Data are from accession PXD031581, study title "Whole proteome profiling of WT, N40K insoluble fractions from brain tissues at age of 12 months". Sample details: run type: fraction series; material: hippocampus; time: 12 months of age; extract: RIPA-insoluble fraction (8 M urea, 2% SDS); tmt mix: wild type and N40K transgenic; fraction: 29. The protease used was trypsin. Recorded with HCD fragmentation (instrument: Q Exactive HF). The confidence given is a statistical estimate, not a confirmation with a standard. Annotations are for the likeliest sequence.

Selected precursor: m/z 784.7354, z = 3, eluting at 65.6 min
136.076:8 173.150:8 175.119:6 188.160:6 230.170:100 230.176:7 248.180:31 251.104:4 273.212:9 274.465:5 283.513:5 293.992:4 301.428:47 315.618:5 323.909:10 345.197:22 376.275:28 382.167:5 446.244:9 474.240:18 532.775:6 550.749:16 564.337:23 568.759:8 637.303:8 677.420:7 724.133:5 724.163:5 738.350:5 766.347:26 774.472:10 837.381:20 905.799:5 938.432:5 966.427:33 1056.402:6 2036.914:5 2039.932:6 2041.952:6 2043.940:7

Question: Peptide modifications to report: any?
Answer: Yep: a TMT 6/10/11-plex tag on the N-terminus and a TMT 6/10/11-plex tag on K16.

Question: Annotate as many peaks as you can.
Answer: y1 = 376.275 | y3 = 564.337 | y4 = 677.420 | y5 = 774.472 | b1 = 345.197 | b2 = 474.240 | b3 = 637.303 | b4 = 766.347 | b5 = 837.381 | b6 = 966.427 | a2 = 446.244 | a4 = 738.350 | a6 = 938.432 | imm Y = 136.076 | cleaved tag = 230.170

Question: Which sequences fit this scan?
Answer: [TMT6plex]-DEYEAEINRDNPLGMK[TMT6plex], confident

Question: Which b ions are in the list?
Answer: b1, b2, b3, b4, b5 and b6.

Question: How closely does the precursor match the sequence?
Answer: The calculated m/z is 784.7350, so the error is +0.5 ppm.

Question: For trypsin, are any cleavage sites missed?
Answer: 1; cleavage was missed after R9.

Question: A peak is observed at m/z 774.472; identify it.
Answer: That peak, m/z 774.472, is y5: the last 5 residues (PLGMK), charge 1+.